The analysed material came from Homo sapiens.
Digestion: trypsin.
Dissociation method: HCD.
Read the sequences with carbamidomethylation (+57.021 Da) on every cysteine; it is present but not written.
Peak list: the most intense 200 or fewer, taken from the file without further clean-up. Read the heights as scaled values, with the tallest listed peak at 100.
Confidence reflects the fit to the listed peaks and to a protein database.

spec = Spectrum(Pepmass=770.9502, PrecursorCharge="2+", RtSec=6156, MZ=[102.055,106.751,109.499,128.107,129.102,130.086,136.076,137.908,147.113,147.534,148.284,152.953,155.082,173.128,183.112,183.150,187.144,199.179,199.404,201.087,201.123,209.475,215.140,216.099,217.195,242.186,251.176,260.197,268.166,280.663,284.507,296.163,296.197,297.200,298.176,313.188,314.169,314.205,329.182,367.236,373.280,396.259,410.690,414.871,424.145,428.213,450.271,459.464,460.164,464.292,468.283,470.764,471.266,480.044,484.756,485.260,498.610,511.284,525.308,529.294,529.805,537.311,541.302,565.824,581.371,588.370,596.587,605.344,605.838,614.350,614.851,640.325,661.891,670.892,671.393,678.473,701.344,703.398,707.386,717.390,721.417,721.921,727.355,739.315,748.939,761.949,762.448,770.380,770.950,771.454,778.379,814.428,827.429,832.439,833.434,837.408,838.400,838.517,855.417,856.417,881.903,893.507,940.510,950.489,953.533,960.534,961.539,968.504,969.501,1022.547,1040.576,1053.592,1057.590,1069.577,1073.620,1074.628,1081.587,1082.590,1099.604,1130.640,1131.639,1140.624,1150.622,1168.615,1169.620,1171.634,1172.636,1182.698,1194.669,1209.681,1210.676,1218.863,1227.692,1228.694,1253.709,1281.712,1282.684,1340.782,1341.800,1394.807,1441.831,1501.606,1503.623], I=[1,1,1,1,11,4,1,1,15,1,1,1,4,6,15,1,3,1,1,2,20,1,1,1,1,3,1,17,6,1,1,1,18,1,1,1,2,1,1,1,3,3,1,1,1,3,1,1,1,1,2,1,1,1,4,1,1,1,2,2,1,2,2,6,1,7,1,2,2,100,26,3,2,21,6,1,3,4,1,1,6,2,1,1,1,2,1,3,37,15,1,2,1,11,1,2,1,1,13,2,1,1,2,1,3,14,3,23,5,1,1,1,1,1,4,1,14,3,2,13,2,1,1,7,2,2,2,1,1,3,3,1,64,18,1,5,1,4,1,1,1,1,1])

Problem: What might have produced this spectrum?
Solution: VTLPGLKEDSQILK (99%)

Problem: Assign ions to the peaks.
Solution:
| m/z | ion |
|---|---|
| 102.06 | immonium E |
| 129.10 | y1-18 |
| 130.09 | y1-17 |
| 147.11 | y1 |
| 155.08 | internal-PG |
| 173.13 | a2 |
| 183.11 | b2-18 |
| 187.14 | internal-TL-28 |
| 201.12 | b2 |
| 215.14 | internal-TL |
| 216.10 | internal-SQ |
| 242.19 | y2-18 |
| 260.20 | y2 |
| 268.17 | internal-LPG |
| 296.20 | b3-18 |
| 297.20 | b3-18 isotope |
| 314.21 | b3 |
| 329.18 | internal-SQI |
| 373.28 | y3 |
| 396.26 | internal-PGLK |
| 450.27 | b5-18 |
| 460.16 | internal-EDSQ |
| 468.28 | b5 |
| 537.31 | y9^2+ |
| 565.82 | y10^2+ |
| 581.37 | b6 |
| 588.37 | y5 |
| 605.34 | y11-18^2+ |
| 605.84 | y11-17^2+ |
| 614.35 | y11^2+ |
| 614.85 | y11^2+ isotope |
| 640.33 | internal-PGLKED |
| 661.89 | y12-18^2+ |
| 670.89 | y12^2+ |
| 671.39 | y12^2+ isotope |
| 703.40 | y6 |
| 721.42 | y13^2+ |
| 721.92 | y13^2+ isotope |
| 761.95 | p-18^2+ |
| 762.45 | p-18^2+ isotope |
| 770.95 | p^2+ |
| 771.45 | p^2+ isotope |
| 814.43 | y7-18 |
| 832.44 | y7 |
| 953.53 | b9 |
| 960.53 | y8 |
| 961.54 | y8 isotope |
| 1022.55 | b10-18 |
| 1073.62 | y9 |
| 1074.63 | y9 isotope |
| 1130.64 | y10 |
| 1131.64 | y10 isotope |
| 1140.62 | a11 |
| 1168.62 | b11 |
| 1169.62 | b11 isotope |
| 1209.68 | y11-18 |
| 1210.68 | y11-18 isotope |
| 1227.69 | y11 |
| 1228.69 | y11 isotope |
| 1253.71 | a12 |
| 1281.71 | b12 |
| 1340.78 | y12 |
| 1441.83 | y13 |

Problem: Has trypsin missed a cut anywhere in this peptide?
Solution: The number of missed sites is 1: after K7.

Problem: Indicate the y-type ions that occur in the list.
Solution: y1, y2, y3, y5, y6, y7, y8, y9, y10, y11, y12 and y13.

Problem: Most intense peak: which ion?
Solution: Ion y11^2+ is the peak at m/z 614.350: the last 11 residues (PGLKEDSQILK), charge 2+.